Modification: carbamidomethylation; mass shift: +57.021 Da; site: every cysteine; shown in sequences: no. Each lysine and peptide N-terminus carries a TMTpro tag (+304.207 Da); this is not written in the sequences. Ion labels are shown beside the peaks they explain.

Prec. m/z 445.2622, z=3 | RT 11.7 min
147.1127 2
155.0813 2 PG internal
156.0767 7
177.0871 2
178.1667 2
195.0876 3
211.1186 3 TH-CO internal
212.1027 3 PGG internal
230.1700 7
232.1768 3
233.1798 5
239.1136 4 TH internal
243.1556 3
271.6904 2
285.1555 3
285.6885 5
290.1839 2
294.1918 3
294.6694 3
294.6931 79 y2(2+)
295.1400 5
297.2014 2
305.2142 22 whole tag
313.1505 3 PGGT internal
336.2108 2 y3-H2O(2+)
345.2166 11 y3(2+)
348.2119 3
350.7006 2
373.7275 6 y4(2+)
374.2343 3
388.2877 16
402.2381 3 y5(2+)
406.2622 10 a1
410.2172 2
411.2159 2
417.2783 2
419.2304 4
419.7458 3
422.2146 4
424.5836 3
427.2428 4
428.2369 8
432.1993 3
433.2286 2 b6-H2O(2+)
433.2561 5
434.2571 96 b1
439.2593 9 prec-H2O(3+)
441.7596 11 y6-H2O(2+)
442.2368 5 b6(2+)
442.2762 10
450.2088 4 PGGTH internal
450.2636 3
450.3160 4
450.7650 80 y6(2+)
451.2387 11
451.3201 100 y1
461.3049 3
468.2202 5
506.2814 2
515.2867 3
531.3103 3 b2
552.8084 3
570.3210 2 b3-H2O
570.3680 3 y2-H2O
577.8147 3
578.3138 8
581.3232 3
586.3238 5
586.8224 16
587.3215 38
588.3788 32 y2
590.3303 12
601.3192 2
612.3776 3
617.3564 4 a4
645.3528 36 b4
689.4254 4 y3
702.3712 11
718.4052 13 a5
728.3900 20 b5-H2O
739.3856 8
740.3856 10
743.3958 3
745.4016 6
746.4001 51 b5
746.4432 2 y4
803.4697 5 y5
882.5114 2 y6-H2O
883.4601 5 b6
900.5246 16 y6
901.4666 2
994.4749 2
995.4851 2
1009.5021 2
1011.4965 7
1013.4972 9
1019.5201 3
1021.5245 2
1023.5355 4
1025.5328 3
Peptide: EPGGTHK 99%
PTMs: only the fixed ones
Monoisotopic mass: 1332.7647 Da
Share of listed intensity explained: 67%
Cleavages seen: 6 of 6
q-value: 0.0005
Protein match: Multifunctional protein CAD (Cad, B2RQC6)
Protein positions: 1476-1482
Organism: Mus musculus

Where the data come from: The biological material was derived from Mus musculus. Sample details: extract: streptavidin-enriched biotinylated proteins; fraction: fraction 4. Digestion protease: trypsin. Frag. method: HCD.